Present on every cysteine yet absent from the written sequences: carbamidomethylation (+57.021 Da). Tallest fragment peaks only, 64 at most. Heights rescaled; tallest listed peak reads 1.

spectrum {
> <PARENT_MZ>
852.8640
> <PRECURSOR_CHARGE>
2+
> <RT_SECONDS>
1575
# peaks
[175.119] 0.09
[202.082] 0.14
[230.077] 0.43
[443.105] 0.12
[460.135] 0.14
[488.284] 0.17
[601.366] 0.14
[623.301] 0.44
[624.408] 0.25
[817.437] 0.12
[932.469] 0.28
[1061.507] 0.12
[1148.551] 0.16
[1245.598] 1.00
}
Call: NDDDPSEDTDIAIER (0.99)
PTMs: none
Chemical formula: C67H105N19O33
Mass error: +0.7 ppm
Intensity explained: 93%
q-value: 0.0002
From protein: Conserved coiled-coil domain protein (CCNA_03397, A0A0H3CBH5)
Location: 5-19
Order not shown by the fragments: N1-D2, T9-D10, A12-E14
Peak annotations:
y1	175.119
a2	202.082
b2	230.077
b4-NH3	443.105
b4	460.135
y4	488.284
y5	601.366
y11++	623.301
y7	817.437
y8	932.469
y9	1061.507
y10	1148.551
y11	1245.598

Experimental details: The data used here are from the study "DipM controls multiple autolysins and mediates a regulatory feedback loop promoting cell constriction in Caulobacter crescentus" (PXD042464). The sample under study is from Caulobacter vibrioides. Recorded for this sample: strain: NA1000 derivative; material: cells; extract: anti-FLAG co-immunoprecipitation after formaldehyde crosslinking. Proteins were proteolysed with trypsin. The spectra come from Q Exactive Plus, and fragmentation was by HCD.